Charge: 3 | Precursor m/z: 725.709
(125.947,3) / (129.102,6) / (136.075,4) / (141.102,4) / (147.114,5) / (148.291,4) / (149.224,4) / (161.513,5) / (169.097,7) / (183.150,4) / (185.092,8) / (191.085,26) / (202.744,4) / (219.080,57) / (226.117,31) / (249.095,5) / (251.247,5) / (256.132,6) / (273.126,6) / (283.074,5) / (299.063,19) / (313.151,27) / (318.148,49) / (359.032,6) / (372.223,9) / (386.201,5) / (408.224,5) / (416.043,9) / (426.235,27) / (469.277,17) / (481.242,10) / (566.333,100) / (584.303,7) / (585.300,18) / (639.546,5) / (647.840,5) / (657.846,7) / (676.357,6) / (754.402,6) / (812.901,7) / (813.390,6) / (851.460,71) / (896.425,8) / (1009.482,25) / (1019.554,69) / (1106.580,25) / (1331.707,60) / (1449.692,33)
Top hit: SMVISASPAPQSPAPSTPPPQK (confident)
Modifications: none
Formula: C95H155N25O31S
Monoisotopic mass: 2174.1042 Da
Bond coverage: 11 of 21
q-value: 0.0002
Protein: Transcription initiation factor TFIID subunit 6 (LOC113492730, A0A7E5VCY3)
Precursor neutral mass: 2174.105 Da
Order taken from the database: S1-M2, I4-A9, P10-Q11, P13-A14, S16-T17, P20-Q21
Matched peaks: 129.102 = y1-H2O | 141.102 = internal PA-CO | 147.114 = y1 | 169.097 = internal PA | 185.092 = internal SP | 191.085 = a2 | 219.080 = b2 | 226.117 = internal PQ | 313.151 = internal PQS | 318.148 = b3 | 372.223 = y3 | 426.235 = y8++ | 469.277 = y4 | 481.242 = internal PAPQS | 566.333 = y5 | 657.846 = y13-NH3++ | 754.402 = y7 | 851.460 = y8 | 1019.554 = y10 | 1106.580 = y11 | 1331.707 = y13

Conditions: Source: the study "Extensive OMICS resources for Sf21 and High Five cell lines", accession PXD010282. The study's record names Spodoptera frugiperda and Trichoplusia ni. Sample details: strain: High Five; material: cells; extract: tryptic peptides, high pH reversed-phase prefractionated; method: MaxQuant Andromeda peak list, HCD FTMS. Peptides were generated by digestion with trypsin. Where isotope peaks gave a fragment's charge, it was converted to its singly charged m/z.